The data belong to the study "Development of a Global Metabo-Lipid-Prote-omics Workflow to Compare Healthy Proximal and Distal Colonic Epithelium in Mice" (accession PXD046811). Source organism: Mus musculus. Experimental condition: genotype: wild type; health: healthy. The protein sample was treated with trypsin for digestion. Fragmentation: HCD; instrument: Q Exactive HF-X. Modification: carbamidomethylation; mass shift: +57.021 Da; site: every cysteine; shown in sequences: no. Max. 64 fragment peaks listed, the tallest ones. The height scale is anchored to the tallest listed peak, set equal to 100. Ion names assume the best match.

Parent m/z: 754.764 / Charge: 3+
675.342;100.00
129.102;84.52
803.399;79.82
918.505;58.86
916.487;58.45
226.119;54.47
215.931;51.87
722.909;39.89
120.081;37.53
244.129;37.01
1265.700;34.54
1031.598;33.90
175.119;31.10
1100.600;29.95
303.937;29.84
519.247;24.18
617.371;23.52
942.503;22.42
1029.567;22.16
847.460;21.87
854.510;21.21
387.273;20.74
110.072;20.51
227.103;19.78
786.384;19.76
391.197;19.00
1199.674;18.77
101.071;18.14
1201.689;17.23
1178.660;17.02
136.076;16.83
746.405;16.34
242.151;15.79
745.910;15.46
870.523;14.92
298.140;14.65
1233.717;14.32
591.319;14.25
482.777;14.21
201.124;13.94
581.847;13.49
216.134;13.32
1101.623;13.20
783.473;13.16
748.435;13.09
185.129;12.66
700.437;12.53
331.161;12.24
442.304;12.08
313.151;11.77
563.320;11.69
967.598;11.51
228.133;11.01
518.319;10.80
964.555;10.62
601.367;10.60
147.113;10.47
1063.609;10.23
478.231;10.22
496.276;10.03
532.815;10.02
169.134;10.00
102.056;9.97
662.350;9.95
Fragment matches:
175.119: y1 +R
391.197: y3 +TD
519.247: y4 +Q
675.342: y6 +GV
803.399: y7 +Q
916.487: y8 +L
1029.567: y9 +L
1100.600: y10 +A
1199.674: y11 +V
1031.598: y19(2+)
201.124: b2 +IS
442.304: b4 +KL
964.555: b9
482.777: b9(2+)
1063.609: b10 +V
581.847: b11(2+) +V
1233.717: b12 +A
617.371: b12(2+)
786.384: y7-17
298.140: int PEA
496.276: int PEAVV
101.071: Q immonium
102.056: E immonium
First choice: ISKLPQPEAVVALLQGVQTDR (99%)
PTMs: none | Matched intensity: 40% | Backbone bonds with an ion: 12 of 20 | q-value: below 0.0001 | Organism: Mus musculus | Observed mass: 2261.270 Da | Order not fixed by the main ion series: I1-S2, K3-L4, P5-A9, G16-V17, T19-D20